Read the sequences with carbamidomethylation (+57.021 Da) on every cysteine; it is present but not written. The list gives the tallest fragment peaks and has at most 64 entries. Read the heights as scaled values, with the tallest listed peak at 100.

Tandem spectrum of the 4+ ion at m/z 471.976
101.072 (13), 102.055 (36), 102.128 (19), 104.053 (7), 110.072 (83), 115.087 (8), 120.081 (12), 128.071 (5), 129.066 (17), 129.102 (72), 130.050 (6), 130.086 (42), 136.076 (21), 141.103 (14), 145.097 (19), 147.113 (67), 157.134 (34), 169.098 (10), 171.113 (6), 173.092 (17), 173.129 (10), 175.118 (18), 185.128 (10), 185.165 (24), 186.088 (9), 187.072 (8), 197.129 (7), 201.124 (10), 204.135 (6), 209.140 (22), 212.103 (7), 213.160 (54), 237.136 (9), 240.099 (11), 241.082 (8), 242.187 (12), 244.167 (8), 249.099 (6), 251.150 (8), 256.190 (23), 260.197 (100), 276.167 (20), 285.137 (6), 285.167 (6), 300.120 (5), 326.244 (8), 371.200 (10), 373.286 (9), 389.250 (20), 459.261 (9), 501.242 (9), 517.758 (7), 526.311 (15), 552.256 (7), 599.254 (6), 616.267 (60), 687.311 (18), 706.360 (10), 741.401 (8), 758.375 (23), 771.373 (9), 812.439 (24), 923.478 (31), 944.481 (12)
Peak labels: 110.072 is immonium H, 616.267 is b5, 102.055 is immonium E, 923.478 is y8-NH3, 812.439 is y7, 276.167 is y2, 389.250 is y3, 175.118 is y1, 687.311 is b6, 526.311 is y4, 101.072 is immonium Q, 371.200 is y6(2+), 501.242 is b4, 741.401 is y6, 285.167 is b2, 300.120 is b5-NH3(2+)
Candidate: RQSEDAEEQANTHLTR, secure, 99%
Formula: C74H121N27O31; Calculated mass: 1883.8722 Da; Matched intensity: 31%; Organism: Danio rerio; Measured neutral mass: 1883.875 Da

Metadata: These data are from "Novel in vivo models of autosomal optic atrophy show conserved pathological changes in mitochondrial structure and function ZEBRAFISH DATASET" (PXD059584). The sample was sourced from Danio rerio. Sample details: material: larval heads. The peptides result from digestion with trypsin. Spectrometer: Q Exactive. Peaks come from MaxQuant's processed lists, in which most multiply charged fragments are given as 1+.